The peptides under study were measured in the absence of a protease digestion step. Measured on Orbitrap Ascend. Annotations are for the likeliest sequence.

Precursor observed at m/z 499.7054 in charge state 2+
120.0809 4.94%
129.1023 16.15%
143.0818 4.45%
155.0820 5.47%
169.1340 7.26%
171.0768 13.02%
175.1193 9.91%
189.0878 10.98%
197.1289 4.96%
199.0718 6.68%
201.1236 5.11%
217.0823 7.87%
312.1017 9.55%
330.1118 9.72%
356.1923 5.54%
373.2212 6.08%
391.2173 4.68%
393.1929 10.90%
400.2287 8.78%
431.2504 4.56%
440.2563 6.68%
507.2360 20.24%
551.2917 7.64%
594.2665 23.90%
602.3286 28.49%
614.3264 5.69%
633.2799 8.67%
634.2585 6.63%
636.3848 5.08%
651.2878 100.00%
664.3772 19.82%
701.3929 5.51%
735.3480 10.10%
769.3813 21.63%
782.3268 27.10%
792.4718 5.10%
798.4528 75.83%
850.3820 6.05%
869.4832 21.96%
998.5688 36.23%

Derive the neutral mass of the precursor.
997.396 Da, the result of (m/z minus 1.00728) times 2.

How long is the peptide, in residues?
A total of 9 residues.

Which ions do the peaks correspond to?
175.1193 → y1
393.1929 → y3
507.2360 → y4
594.2665 → y5
651.2878 → y6
782.3268 → y7
217.0823 → b2
633.2799 → y6-H2O
634.2585 → y6-NH3
199.0718 → b2-H2O
330.1118 → b3-H2O
189.0878 → a2

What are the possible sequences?
#1 ESMGSNSMR	high

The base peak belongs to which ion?
Ion: y6. m/z: 651.2878. Corresponds to the last 6 residues (GSNSMR), charge 1+.

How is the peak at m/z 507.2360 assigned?
The peak at m/z 507.2360 belongs to y4, i.e. the last 4 residues (NSMR), charge 1+.